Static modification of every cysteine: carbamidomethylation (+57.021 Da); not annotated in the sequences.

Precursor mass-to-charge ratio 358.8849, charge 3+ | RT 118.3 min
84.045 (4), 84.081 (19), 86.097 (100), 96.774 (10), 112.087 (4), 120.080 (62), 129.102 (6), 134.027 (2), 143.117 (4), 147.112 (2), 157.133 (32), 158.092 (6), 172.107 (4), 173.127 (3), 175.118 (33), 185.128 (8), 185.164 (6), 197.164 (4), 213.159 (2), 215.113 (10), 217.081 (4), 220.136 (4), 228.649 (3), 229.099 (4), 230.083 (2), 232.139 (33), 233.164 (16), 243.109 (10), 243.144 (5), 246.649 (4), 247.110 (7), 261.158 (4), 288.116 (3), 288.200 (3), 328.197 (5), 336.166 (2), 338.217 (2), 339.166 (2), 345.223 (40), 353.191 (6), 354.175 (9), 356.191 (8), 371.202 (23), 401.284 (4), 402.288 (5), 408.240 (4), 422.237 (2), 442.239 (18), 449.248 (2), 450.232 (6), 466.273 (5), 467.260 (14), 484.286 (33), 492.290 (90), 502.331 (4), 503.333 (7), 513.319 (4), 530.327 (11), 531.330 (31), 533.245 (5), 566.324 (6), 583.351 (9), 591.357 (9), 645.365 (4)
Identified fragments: 84.05 [immonium Q-NH3], 84.08 [immonium K-NH3], 86.10 [immonium L/I], 112.09 [immonium R-NH3], 120.08 [immonium F], 158.09 [y(1)-NH3+], 175.12 [y(1)+], 185.16 [internal-LV-CO], 213.16 [internal-LV], 215.11 [y(2)-NH3+], 232.14 [y(2)+], 233.16 [internal-FI-CO], 243.11 [internal-NQ], 243.14 [b(2)+], 246.65 [y(4)++], 261.16 [internal-FI], 328.20 [y(3)-NH3+], 345.22 [y(3)+], 353.19 [b(3)-H2O+], 354.18 [b(3)-NH3+], 356.19 [internal-NQL], 371.20 [b(3)+], 408.24 [y(7)-NH3++], 466.27 [b(4)-H2O+], 467.26 [b(4)-NH3+], 484.29 [b(4)+], 492.29 [y(4)+], 566.32 [b(5)-NH3+], 583.35 [b(5)+], 591.36 [y(5)+]
Best match: KNQLVFIGR
Certainty: confident
Bonds covered: 7 of 8
Order taken from the database: K1-N2

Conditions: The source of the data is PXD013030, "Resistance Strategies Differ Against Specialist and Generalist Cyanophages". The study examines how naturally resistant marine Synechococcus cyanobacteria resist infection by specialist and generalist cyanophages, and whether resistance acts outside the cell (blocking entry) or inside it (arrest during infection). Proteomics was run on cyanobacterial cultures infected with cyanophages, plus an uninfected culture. Experimental condition: organism: Synechococcus; treatment: cyanophage infection. Digestion was done with trypsin. Measured on Q Exactive (HCD).